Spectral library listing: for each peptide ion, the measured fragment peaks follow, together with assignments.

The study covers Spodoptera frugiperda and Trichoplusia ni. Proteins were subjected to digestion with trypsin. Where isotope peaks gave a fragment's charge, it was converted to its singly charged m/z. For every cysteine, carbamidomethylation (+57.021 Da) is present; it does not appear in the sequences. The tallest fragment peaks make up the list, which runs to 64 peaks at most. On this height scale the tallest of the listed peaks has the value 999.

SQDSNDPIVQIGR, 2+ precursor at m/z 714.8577
134.534 10
158.094 10 y1-NH3
175.120 60 y1
178.247 16
181.061 52
199.071 20 b2-NH3
199.108 18
202.083 12 internal-SN
203.980 12
216.098 147 b2
229.122 12
232.141 124 y2
259.105 13
292.520 14
314.099 49 b3-NH3
315.066 12
331.126 98 b3
345.223 97 y3
358.458 14
411.867 16
432.136 52 internal-DSND
438.271 13 internal-PIVQ
455.277 16 y4-H2O
456.254 14 y4-NH3
473.284 179 y4
505.269 19
572.352 143 y5
629.219 18 b6-H2O
630.210 18
647.226 14 b6
685.437 14 y6
765.460 22 y7-NH3
782.490 999 y7
811.895 14
856.433 16
879.485 16
897.515 183 y8
1003.401 19
1009.519 153
1011.570 90
1012.559 26
1098.592 204 y10
1196.618 20
1213.618 478 y11
1362.000 19
Probability: 99%

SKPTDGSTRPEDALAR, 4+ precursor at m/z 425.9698
120.081 43
129.103 924
131.081 132
136.076 64
158.093 129 y1-NH3
159.077 540
171.113 196
175.119 405 y1
185.128 47
187.144 128
198.123 54 b2-H2O
199.108 120 b2-NH3
216.134 285 b2
229.002 224
229.129 43 y2-NH3
230.111 86
231.113 243
241.129 56
246.157 586 y2
248.140 42
271.028 183
274.188 66
296.125 43 internal-PTD-H2O
299.136 40
314.136 41 internal-PTD
341.208 39
349.075 150
355.199 43
359.240 420 y3
371.155 46 internal-PTDG
388.232 136
402.212 39 internal-GSTR
430.277 372 y4
437.250 307
464.253 55 y8++
489.280 129
519.726 131
528.732 48
536.322 212
545.303 66 y5
559.295 46
576.310 631
577.804 54 y11-H2O++
599.281 60
623.352 700
635.320 118 y12-H2O++
637.294 111
644.322 155 y12++
676.833 55
685.844 70 y13-H2O++
694.385 499
723.376 46
743.337 127
751.415 423
771.398 311 y7
833.429 713
858.368 44
1028.552 766 y9
1038.450 258
1056.457 255
1115.588 360 y10
1172.602 999 y11
1388.684 130 y13
1447.976 52
Probability: 99%

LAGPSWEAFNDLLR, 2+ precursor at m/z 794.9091
127.087 51 internal-GP-CO
130.064 21
147.363 27
155.081 55 internal-GP
156.072 23
157.098 30 internal-PS-CO
157.133 106 a2
159.092 109 immonium W
175.119 167 y1
185.093 44 internal-PS
185.128 103 b2
188.396 28
190.053 57
193.484 25
197.092 29
205.561 30
242.114 43 internal-GPS
242.148 46 b3
284.790 29
288.201 40 y2
295.143 38
313.646 30
349.409 28
357.174 36
359.123 41
400.202 39
401.289 120 y3
408.221 40 b5-H2O
444.210 32
481.219 38
482.208 37
516.314 62 y4
630.353 140 y5
703.353 43
777.431 401 y6
848.464 966 y7
881.759 31
946.505 177
959.502 85 y8-H2O
977.504 999 y8
1045.570 102
1117.613 52
1163.585 625 y9
1250.608 508 y10
1347.668 154 y11
1404.690 321 y12
1587.849 780
Probability: 99%

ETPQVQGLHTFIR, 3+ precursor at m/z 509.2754
120.081 26 immonium F
129.103 31
136.075 26
140.070 104
143.446 15
157.097 33
158.081 38
175.119 35 y1
178.212 109
183.114 20
185.092 123
199.181 175
201.123 124
203.103 96 a2
211.108 18
213.088 26 b2-H2O
226.118 232 internal-PQ
227.176 33
228.135 26 internal-QV
231.097 29 b2
232.973 21
262.139 26
286.139 23
325.187 39 internal-PQV
337.193 35 y5++
420.901 28
435.276 86 y3
477.270 77 y8-H2O++
526.806 27 y9-H2O++
535.808 170 y9++
536.319 214 y4
582.330 27
582.820 28
590.836 101 y10-H2O++
599.843 30 y10++
615.725 22
628.268 25
630.846 38
632.366 75
673.378 152 y5
676.395 35
699.446 35
788.378 28
791.414 421
832.409 34
843.482 178 y7
904.503 147
919.436 134
954.519 154 y8-NH3
971.546 187 y8
1016.491 110
1070.613 139 y9
1181.643 317 y10-NH3
1277.704 258 y11-H2O
1295.722 999 y11
Probability: 99%